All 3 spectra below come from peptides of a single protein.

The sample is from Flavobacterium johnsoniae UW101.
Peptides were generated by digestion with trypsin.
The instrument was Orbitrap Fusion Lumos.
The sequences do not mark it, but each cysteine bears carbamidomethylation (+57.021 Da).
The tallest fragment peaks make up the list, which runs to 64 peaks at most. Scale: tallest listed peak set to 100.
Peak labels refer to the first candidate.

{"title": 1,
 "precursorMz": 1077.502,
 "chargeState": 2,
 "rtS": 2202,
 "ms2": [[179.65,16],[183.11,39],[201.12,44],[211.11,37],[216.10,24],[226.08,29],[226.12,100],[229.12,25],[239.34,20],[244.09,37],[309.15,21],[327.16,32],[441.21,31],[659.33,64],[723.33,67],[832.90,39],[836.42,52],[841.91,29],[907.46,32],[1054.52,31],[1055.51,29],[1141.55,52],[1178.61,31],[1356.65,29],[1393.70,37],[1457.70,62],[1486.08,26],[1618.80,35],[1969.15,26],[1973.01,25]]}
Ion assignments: 723.33 y6+, 836.42 y7+ +L, 907.46 y8+ +A, 1054.52 y9+ +F, 1141.55 y10+ +S, 1356.65 y12+ +NT, 1457.70 y13+ +T, 841.91 y15++ +PQ, 229.12 b2+ +EV, 659.33 y6-CH4SO+, 1178.61 y11-CH4SO+, 1393.70 y13-CH4SO+, 1618.80 y15-CH4SO+, 832.90 y15-H2O++, 211.11 b2-H2O+, 201.12 a2+, 216.10 internal TN, 226.08 internal EN-H2O, 226.12 internal PQ, 244.09 internal EN, 309.15 internal PQT-H2O, 327.16 internal PQT, 441.21 internal NPQT
Possible peptides:
- EVENPQTNTSFALSDNM(ox)LK - 99%

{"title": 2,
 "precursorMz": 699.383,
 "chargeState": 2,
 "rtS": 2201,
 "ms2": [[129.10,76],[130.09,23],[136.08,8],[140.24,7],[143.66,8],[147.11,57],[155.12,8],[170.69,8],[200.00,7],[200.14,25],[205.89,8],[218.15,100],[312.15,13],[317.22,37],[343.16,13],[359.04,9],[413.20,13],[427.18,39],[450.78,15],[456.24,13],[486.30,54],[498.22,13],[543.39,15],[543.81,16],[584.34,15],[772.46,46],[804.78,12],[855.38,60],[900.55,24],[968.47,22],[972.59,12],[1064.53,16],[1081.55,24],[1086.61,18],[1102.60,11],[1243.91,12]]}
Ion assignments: 147.11 y1+ +K, 218.15 y2+ +A, 317.22 y3+ +V, 543.39 y5+ +LL, 772.46 y7+ +ND, 900.55 y8+ +K, 450.78 y8++, 486.30 y9++ +A, 1086.61 y10+ +D, 543.81 y10++, 312.15 b3+ +(pyro)-QSI, 427.18 b4+ +D, 498.22 b5+ +A, 855.38 b8+ +KND, 968.47 b9+ +L, 1081.55 b10+ +L, 129.10 y1-H2O+, 130.09 y1-NH3+, 200.14 y2-H2O+, 1064.53 b10-NH3+, 343.16 internal NDL, 456.24 internal NDLL
Possible peptides:
- (pyro)-QSIDAKNDLLVAK - 99%

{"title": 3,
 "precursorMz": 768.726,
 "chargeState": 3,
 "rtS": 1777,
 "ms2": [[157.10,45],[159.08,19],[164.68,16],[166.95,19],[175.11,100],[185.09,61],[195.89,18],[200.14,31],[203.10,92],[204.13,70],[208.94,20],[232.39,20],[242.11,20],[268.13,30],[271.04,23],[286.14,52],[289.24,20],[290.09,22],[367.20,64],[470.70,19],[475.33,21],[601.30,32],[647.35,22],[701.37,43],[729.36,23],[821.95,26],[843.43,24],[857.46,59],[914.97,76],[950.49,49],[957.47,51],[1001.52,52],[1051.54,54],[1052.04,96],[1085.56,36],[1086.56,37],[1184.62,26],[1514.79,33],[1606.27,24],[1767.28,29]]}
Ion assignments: 204.13 y2+ +GK, 367.20 y3+ +Y, 601.30 y5+ +SF, 843.43 y7+ +EL, 957.47 y8+ +N, 1085.56 y9+ +K, 1184.62 y10+ +V, 1514.79 y13+ +TQT, 821.95 y14++ +K, 857.46 y15++ +A, 914.97 y16++ +D, 950.49 y17++ +A, 1051.54 y19++ +TT, 701.37 y19+++, 203.10 b2+ +TT, 185.09 b2-H2O+, 286.14 b3-H2O+, 175.11 a2+, 200.14 internal AK, 1052.04 y19++ M+1, 1086.56 y9+ M+1
Possible peptides:
- TTTTADAKTQTVKNELSFYGK - 99%

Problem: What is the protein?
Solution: Efflux transporter, RND family, MFP subunit (Fjoh_2732, A5FGB0).

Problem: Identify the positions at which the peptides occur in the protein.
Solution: EVENPQTNTSFALSDNMLK (22-40), TTTTADAKTQTVKNELSFYGK (41-61), QSIDAKNDLLVAK (111-123).

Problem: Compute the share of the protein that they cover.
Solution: A total of 53 of 361 residues (15%).